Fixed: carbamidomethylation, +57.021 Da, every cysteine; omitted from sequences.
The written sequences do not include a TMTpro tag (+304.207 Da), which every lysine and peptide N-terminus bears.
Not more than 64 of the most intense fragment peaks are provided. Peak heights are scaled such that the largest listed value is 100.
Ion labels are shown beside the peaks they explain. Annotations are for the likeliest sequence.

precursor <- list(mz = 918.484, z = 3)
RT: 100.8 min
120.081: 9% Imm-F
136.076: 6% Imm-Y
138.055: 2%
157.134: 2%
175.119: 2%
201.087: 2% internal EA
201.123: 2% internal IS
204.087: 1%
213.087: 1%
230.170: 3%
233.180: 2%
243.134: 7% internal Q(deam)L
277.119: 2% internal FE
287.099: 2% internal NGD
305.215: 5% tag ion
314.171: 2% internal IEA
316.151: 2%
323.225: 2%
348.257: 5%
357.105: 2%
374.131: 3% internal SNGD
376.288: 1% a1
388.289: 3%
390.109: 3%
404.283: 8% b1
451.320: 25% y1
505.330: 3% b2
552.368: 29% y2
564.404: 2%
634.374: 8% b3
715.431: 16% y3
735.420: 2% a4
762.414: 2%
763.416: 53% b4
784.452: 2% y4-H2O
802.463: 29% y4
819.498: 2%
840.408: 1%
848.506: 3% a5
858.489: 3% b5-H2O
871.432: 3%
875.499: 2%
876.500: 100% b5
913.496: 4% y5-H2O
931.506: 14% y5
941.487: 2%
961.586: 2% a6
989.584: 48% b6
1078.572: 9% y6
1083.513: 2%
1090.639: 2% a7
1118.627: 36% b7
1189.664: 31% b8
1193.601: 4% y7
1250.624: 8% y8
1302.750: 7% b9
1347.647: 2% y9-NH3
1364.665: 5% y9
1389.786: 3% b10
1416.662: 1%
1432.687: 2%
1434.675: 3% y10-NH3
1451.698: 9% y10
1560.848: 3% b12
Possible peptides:
1) VTEQ(deam)LIEAISNGDFESYTK: confident, 99%
Calculated mass: 2752.4304 Da
Bonds covered: 18 of 18
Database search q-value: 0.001
From protein: Calcium/calmodulin-dependent protein kinase type II subunit alpha (Camk2a, P11275)
Residues: 353-371
Organism: Rattus norvegicus
Order not fixed by the main ion series: none

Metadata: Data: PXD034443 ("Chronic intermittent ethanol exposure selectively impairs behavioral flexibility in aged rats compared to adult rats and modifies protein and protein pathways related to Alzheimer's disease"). The material is from Rattus norvegicus. Experimental condition: material: hippocampus; time: young adult (8 weeks old at start); tmt mix: ethanol gavage and water gavage rats; fraction: 23. The proteins were cleaved with trypsin. The instrument used was Q Exactive HF.